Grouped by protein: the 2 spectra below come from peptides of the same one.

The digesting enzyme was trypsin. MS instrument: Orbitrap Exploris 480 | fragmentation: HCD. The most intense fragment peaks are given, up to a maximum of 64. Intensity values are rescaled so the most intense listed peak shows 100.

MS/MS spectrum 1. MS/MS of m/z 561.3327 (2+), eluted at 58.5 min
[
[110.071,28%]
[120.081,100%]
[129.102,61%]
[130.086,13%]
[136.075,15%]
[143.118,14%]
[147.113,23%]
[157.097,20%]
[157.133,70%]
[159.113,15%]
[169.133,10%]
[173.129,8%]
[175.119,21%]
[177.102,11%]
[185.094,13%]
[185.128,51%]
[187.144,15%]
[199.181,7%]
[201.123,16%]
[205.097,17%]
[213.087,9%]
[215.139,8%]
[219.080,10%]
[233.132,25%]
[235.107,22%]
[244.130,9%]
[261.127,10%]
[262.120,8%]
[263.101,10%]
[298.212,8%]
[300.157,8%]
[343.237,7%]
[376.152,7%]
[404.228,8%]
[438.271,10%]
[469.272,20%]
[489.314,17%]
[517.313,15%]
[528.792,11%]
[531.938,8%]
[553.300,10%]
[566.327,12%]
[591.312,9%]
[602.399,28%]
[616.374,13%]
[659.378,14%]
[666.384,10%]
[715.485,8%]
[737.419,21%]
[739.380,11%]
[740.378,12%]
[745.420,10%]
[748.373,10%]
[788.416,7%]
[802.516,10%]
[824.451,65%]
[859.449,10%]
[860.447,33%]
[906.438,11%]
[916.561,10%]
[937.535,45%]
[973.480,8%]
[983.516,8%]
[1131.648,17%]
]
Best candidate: ALLSALDKYK (prob. 0.99)
Annotation:
129.102	y1-H2O+
130.086	y1-NH3+
136.075	imm. Y
147.113	y1+
157.133	a2+
185.128	b2+
298.212	b3+
300.157	ALD internal
438.271	y3+
469.272	y8++
553.300	y4+
666.384	y5+
737.419	y6+
824.451	y7+
937.535	y8+
Probable co-eluting peptide: FGGTSVGSANSILSVKR (3+), giving y1+ 175.119, b2+ 205.097, b3+ 262.120, y4+ 489.314, y5+ 602.399, y6+ 715.485, y7+ 802.516, y8+ 916.561, y11+ 1131.648

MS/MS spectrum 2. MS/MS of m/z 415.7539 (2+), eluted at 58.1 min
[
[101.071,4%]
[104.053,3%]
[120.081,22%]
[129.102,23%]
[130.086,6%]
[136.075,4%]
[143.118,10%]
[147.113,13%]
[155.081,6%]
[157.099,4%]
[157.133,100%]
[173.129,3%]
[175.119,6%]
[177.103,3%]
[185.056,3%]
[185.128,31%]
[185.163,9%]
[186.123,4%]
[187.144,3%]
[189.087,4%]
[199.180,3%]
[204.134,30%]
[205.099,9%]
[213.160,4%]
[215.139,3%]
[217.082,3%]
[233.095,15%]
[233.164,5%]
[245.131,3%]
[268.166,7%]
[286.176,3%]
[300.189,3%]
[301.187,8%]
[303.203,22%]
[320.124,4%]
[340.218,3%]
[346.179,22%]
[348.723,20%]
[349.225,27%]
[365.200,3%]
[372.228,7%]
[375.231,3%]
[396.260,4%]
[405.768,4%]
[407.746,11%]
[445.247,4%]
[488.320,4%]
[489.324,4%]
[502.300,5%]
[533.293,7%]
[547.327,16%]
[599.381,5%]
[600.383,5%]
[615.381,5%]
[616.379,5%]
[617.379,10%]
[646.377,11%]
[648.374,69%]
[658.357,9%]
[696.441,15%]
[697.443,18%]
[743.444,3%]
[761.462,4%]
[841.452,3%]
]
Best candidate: ALLSALDK (prob. 0.98)
Annotation:
129.102	y1-H2O+
130.086	y1-NH3+
147.113	y1+
157.133	a2+
185.128	b2+
533.293	y5+
646.377	y6+
Probable co-eluting peptide: ALTMLVGK (2+), giving y2+ 204.134, b3+ 286.176, y3+ 303.203, y5+ 547.327, y6+ 648.374, y7+ 761.462

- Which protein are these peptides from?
  Sulfate adenylyltransferase subunit 2 (cysD, A0AB37M5P7, Bacteroides intestinalis).

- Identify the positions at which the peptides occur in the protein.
  ALLSALDK (118-125), ALLSALDKYK (118-127).

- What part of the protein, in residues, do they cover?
  10 of 302 amino acid residues (3%).